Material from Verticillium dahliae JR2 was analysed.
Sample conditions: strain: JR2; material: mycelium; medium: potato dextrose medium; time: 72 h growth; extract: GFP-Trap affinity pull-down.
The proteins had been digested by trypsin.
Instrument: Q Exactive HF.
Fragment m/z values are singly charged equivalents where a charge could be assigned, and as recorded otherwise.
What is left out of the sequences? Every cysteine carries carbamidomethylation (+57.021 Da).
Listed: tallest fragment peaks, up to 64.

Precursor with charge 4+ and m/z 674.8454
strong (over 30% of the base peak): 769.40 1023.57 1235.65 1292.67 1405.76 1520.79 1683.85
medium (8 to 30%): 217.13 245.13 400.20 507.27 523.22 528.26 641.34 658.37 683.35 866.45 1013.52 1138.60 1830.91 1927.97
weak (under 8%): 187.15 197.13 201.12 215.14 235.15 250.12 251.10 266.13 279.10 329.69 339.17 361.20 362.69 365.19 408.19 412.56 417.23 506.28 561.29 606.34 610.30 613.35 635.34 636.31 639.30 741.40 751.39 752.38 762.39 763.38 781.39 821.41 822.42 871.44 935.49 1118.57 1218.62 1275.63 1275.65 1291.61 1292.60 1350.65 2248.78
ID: YVHQLQPFYDLGPDALRPNPAER (prob. 0.99)
PTMs: none | Elemental formula: C123H182N34O35 | Theoretical neutral mass: 2695.3507 Da | Error: +0.7 ppm | Protein match: PCI domain-containing protein (BJF96_g9003, A0A2J8F484) | Protein positions: 79-101 | Precursor neutral mass: 2695.352 Da
Fragment assignments:
  235.15 a2
  245.13 b2-H2O
  251.10 internal YD-CO
  266.13 internal HQ
  279.10 internal YD
  365.19 internal VHQ
  400.20 b3
  408.19 internal PFY
  412.56 y11+++
  507.27 b8++
  523.22 internal PFYD
  528.26 b4
  561.29 y10-NH3++
  613.35 a5
  636.31 internal PFYDL
  641.34 b5
  683.35 y6
  741.40 a6
  751.39 b6-H2O
  752.38 b6-NH3
  769.40 b6
  822.42 y7-NH3
  866.45 b7
  1013.52 b8
  1023.57 y9
  1138.60 y10
  1218.62 y11-NH3
  1235.65 y11
  1275.65 y12-NH3
  1291.61 b10
  1292.67 y12
  1405.76 y13
  1520.79 y14
  1683.85 y15
  1830.91 y16
  1927.97 y17